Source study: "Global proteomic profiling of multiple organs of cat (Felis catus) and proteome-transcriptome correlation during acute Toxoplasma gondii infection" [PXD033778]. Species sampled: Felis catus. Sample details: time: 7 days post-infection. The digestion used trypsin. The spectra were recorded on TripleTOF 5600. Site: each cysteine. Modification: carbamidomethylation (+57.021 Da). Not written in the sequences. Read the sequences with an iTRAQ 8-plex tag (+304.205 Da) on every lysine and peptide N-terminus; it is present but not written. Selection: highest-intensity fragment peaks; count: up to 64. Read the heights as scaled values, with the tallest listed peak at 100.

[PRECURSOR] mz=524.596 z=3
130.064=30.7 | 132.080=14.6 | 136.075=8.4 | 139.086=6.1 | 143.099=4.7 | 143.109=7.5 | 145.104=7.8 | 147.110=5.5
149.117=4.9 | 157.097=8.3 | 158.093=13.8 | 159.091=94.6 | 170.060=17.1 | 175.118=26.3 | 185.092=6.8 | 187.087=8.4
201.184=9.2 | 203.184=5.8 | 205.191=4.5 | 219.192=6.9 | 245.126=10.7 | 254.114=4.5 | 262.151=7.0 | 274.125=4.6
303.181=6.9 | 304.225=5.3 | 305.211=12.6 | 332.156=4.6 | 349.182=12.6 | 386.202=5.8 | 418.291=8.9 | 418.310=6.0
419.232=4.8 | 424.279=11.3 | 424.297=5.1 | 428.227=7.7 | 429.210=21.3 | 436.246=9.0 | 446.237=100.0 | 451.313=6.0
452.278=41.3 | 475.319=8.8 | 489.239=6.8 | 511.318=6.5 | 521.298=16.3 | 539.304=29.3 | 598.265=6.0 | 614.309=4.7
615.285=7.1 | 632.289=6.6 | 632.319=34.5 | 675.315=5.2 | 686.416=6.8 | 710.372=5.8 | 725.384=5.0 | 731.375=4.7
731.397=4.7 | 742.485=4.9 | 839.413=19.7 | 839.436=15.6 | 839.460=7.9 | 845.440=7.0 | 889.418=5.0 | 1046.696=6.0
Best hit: MWFQWGEQR
Certainty: leaning, 70%
Lower-ranked matches: none of these, doubtful, 30%
Measured neutral mass: 1570.766 Da
Peak annotations:
y1-NH3+ 158.093
immonium W 159.091
y1+ 175.118
y4++ 245.126
y2+ 303.181
intact tag 305.211
b1+ 436.246
y4+ 489.239
y5+ 675.315